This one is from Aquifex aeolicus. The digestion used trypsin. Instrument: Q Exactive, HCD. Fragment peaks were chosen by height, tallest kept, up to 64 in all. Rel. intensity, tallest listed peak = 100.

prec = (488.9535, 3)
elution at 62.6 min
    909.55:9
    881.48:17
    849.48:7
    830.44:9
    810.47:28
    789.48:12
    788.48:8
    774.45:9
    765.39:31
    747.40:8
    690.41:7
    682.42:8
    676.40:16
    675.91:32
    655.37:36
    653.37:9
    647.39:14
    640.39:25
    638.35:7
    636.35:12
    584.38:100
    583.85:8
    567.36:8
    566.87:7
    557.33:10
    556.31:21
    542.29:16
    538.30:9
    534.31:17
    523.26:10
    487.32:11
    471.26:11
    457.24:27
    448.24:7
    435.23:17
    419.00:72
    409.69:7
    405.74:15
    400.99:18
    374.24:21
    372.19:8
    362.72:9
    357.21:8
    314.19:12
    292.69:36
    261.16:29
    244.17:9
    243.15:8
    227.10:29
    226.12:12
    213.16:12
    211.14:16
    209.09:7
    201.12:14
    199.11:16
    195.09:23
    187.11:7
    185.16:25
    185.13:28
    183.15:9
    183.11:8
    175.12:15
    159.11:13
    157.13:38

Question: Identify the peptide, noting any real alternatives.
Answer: IANKEVPEPLLNK
Conf.: 99%

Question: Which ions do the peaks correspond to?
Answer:
a2 157.13
b2 185.13
y2-H2O 243.15
y4^2+ 244.17
y2 261.16
y5^2+ 292.69
y6^2+ 357.21
int(NKE) 372.19
y3 374.24
y7^2+ 405.74
int(NKEV) 471.26
y4 487.32
b5-H2O 538.30
b5 556.31
y10^2+ 583.85
y5 584.38
b6-NH3 638.35
b6 655.37
y7 810.47
b8 881.48
y8 909.55

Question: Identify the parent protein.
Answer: ATP-dependent Clp protease ATP-binding subunit (ENJ61_02250, A0A7C5L4E3), residues 218 to 230.